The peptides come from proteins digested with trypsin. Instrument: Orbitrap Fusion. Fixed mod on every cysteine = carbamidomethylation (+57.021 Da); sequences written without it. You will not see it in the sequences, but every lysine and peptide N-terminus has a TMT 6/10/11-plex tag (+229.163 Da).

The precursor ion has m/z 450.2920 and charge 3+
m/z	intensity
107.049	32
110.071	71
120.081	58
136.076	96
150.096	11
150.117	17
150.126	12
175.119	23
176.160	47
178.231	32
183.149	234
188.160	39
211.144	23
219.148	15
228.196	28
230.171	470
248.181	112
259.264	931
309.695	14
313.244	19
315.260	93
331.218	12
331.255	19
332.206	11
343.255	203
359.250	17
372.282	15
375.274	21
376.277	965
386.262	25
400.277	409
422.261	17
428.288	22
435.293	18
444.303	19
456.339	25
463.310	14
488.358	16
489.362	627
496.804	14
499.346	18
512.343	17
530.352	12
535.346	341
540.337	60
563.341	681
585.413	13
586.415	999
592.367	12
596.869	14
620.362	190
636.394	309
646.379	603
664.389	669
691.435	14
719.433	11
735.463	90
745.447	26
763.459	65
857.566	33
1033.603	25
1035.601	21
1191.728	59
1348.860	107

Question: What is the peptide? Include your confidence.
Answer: LGYTVPIK
Estimated confidence: high

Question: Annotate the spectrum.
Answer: y1 (376.277), y2 (489.362), y3 (586.415), b1 (343.255), b2 (400.277), b3 (563.341), b4 (664.389), b5 (763.459), y1-NH3 (359.250), b4-H2O (646.379), b5-H2O (745.447), a1 (315.260), a2 (372.282), a3 (535.346), a4 (636.394), a5 (735.463), p (1348.860), internal PI-CO (183.149), internal PI (211.144), immonium Y (136.076), cleaved tag (230.171)